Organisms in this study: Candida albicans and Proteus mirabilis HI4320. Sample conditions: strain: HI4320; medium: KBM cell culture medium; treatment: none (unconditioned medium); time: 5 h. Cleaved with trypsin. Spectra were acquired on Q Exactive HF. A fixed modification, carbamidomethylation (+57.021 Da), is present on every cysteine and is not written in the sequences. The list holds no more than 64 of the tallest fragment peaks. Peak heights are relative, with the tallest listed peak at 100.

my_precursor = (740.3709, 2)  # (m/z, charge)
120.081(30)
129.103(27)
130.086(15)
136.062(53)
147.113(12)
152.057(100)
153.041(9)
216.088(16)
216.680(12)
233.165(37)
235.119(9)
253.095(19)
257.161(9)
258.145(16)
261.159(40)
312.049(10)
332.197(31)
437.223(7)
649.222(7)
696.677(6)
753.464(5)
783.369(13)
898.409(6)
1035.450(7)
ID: LFALHDHNEQQK (very high)
Modified residues: none
Formula: C65H98N20O20
Calculated monoisotopic mass: 1478.7266 Da
Explained intensity: 53%
Backbone bonds with an ion: 6 of 11
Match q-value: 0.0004
Protein match: Ribosomal RNA small subunit methyltransferase I (rsmI, B4EXP3)
Assignments:
120.081	imm(F)
129.103	y1-H2O
130.086	y1-NH3
147.113	y1
233.165	a2
253.095	HD internal
257.161	y2-H2O
258.145	y2-NH3
261.159	b2
332.197	b3
783.369	y6
898.409	y7
1035.450	y8